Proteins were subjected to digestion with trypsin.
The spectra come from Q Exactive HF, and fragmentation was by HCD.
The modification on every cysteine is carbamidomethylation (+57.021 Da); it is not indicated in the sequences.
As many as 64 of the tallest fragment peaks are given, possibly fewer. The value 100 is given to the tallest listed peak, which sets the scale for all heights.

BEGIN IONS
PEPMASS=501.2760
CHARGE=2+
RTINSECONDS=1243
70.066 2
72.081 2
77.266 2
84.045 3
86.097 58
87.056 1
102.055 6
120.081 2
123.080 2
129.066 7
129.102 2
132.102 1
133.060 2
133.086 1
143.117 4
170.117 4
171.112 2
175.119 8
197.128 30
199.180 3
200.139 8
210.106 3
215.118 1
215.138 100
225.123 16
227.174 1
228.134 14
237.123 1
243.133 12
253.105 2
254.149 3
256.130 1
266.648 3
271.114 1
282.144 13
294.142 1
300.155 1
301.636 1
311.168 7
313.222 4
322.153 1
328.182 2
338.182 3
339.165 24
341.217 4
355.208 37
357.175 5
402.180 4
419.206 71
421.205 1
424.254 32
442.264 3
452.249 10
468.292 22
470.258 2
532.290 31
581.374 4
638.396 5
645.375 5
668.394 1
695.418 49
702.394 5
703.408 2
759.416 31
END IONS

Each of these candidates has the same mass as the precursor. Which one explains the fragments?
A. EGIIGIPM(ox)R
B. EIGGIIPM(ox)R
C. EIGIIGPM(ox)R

Answer: B, EIGGIIPM(ox)R. Counting the matched b and y ions gives 8 for A, 12 for B and 7 for C.

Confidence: secure, 99%
Marked peaks:
- y1, 175.119
- y2, 322.153
- y3, 419.206
- y4, 532.290
- y4++, 266.648
- y5, 645.375
- y6, 702.394
- y7, 759.416
- b2, 243.133
- b3, 300.155
- b4, 357.175
- b5, 470.258
- y3-CH4SO, 355.208
- y3-NH3, 402.180
- y4-CH4SO, 468.292
- y5-CH4SO, 581.374
- y6-CH4SO, 638.396
- y7-CH4SO, 695.418
- b2-H2O, 225.123
- b3-H2O, 282.144
- b4-H2O, 339.165
- b5-H2O, 452.249
- a1, 102.055
- a2, 215.138
- a5, 442.264
- internal IG-CO, 143.117
- internal IG, 171.112
- internal II-CO, 199.180
- internal II, 227.174
- internal IGG, 228.134
- internal IGGI, 341.217
- imm(P), 70.066
- imm(E-H2O), 84.045
- imm(L/I), 86.097